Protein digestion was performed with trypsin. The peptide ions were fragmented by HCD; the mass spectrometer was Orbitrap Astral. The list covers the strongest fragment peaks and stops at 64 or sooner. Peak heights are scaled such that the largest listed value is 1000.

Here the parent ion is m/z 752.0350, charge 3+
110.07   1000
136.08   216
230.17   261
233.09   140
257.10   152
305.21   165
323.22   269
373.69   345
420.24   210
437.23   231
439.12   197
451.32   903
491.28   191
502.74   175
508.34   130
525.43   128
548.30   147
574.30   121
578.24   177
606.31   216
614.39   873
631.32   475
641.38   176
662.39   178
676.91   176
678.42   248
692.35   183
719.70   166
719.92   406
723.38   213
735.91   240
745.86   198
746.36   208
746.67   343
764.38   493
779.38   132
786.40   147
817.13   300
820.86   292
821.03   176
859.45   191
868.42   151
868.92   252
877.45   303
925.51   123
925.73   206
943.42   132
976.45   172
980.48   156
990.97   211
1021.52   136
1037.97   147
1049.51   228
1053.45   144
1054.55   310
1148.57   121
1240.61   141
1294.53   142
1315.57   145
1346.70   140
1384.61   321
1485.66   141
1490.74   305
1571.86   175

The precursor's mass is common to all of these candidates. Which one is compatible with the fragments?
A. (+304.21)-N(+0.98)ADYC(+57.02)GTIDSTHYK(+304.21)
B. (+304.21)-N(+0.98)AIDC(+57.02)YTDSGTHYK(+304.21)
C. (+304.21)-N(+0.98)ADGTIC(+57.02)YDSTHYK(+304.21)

Best fit: C
Matches (b and y ions) = 8 for A, 5 for B and 12 for C.

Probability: 99%
Fragment annotation:
451.32: y1
614.39: y2
1054.55: y6
1490.74: y9
745.86: y9^2+
420.24: b1
491.28: b2
606.31: b3
764.38: b5
877.45: b6
1315.57: b9
820.86: b12^2+
859.45: b6-H2O
1384.61: b10-H2O
1485.66: b11-H2O
746.36: precursor-NH3^3+
110.07: imm H
136.08: imm Y
305.21: tag ion